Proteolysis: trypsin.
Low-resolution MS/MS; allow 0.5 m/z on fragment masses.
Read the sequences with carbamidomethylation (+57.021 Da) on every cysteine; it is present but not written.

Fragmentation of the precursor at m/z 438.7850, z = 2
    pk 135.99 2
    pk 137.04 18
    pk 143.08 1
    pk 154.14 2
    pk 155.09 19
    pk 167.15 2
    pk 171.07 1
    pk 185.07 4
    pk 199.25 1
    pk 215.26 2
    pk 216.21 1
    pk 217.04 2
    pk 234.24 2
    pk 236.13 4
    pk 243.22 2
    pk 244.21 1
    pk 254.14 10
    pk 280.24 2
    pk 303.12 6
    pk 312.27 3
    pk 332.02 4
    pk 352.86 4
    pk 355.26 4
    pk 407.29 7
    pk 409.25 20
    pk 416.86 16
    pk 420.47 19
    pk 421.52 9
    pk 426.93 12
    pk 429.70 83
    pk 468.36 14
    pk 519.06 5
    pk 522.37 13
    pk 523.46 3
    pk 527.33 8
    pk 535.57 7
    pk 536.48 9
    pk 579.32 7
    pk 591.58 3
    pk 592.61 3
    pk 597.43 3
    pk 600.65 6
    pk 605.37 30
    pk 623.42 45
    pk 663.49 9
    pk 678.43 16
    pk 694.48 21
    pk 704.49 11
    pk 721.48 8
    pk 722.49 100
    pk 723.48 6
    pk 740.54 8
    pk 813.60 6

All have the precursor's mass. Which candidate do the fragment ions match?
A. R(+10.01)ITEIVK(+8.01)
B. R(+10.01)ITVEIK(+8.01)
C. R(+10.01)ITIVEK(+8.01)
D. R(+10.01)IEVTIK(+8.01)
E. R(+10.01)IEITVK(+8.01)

E
Matched b and y ions by option: 8 for A, 5 for B, 5 for C, 8 for D and 12 for E.

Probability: 99%
Interpreted peaks: 155.09 [y1], 254.14 [y2], 355.26 [y3], 468.36 [y4], 597.43 [y5], 280.24 [b2], 409.25 [b3], 522.37 [b4], 623.42 [b5], 312.27 [b5++], 722.49 [b6], 236.13 [y2-H2O], 579.32 [y5-H2O], 605.37 [b5-H2O], 704.49 [b6-H2O], 694.48 [a6], 429.70 [precursor-H2O++], 523.46 [b4 isotope], 723.48 [b6 isotope]